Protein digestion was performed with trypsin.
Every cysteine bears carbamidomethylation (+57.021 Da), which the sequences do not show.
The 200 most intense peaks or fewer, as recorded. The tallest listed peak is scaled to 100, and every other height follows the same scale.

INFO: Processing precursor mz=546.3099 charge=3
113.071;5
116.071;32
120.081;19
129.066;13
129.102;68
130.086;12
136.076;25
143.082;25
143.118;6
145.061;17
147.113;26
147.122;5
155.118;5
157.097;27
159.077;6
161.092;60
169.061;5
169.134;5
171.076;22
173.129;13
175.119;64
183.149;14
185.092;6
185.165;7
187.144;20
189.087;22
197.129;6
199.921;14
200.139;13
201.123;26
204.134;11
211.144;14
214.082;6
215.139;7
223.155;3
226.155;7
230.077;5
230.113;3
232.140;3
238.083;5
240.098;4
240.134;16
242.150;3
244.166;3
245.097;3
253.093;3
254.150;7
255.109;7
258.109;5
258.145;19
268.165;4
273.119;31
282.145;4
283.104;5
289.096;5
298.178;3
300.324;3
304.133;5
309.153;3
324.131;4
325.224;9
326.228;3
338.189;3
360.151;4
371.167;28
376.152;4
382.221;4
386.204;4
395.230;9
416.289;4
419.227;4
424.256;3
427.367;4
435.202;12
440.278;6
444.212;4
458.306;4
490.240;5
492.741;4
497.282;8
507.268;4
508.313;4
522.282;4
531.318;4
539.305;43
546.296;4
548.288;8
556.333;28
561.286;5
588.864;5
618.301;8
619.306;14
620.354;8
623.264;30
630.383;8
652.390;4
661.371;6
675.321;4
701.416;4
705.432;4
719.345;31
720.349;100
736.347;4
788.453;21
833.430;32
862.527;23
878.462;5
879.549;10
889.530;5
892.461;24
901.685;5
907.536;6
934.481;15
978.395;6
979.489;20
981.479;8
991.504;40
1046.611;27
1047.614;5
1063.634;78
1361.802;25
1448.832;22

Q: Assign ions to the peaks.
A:
- y1 +R, 175.119
- y4 +PQR, 556.333
- y7 +PLI, 879.549
- y7^2, 440.278
- y9 +PS, 1063.634
- y10^2 +L, 588.864
- y12 +GQ, 1361.802
- y13 +S, 1448.832
- b2 +TS, 189.087
- y4-NH3, 539.305
- y5-NH3, 652.390
- y7-NH3, 862.527
- y9-NH3, 1046.611
- b2-H2O, 171.076
- b3-H2O, 258.109
- a2, 161.092
- int. SGQ-H2O, 255.109
- int. SGQ, 273.119
- int. PSP, 282.145
- int. LPS, 298.178
- int. SSGQ, 360.151
- int. PQR, 382.221
- int. SGQL, 386.204
- int. LPSP, 395.230
- int. PSPLI, 508.313
- y9-NH3 isotope, 1047.614

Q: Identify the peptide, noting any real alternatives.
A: TSSGQLPSPLIPQRR (0.99)
Probable second peptide in the scan: GVM(+15.99)SAVDAVVK, charge 2, m/z 546.29; its peaks: y1 147.113, b2 157.097, b3 304.133, y4 416.289, y6 630.383, y7 701.416, y8 788.453